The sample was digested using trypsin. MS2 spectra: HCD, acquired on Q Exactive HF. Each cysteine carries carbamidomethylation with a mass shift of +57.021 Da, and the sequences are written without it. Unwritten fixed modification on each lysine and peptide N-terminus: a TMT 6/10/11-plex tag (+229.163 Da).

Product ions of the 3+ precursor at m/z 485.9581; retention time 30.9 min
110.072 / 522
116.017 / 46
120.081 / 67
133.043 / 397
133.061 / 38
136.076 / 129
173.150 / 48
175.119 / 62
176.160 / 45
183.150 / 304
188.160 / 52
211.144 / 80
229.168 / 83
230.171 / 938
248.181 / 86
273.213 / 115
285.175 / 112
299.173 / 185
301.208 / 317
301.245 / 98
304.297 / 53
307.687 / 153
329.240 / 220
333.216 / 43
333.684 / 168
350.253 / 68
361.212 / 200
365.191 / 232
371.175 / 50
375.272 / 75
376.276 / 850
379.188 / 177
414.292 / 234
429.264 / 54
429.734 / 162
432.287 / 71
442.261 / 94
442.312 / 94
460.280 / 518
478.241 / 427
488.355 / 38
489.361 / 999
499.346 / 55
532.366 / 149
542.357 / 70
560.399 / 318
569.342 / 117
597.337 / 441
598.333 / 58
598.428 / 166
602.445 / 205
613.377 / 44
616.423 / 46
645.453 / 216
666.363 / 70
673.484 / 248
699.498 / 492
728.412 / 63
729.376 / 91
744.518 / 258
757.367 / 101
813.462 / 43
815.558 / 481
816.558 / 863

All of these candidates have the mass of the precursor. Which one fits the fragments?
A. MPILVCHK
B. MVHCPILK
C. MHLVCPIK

Answer: B
Compare the matched b and y ions: 2 for A, 11 for B and 3 for C.

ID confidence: 99%
Fragment annotation: 110.072 H immonium | 133.043 C(cam) immonium | 230.171 whole tag | 299.173 b3²⁺ | 333.216 a1 | 350.253 y4²⁺ | 361.212 b1 | 371.175 internal-CPI | 376.276 y1 | 379.188 b4²⁺ | 432.287 a2 | 460.280 b2 | 489.361 y2 | 569.342 a3 | 597.337 b3 | 602.445 y3 | 699.498 y4 | 729.376 a4 | 757.367 b4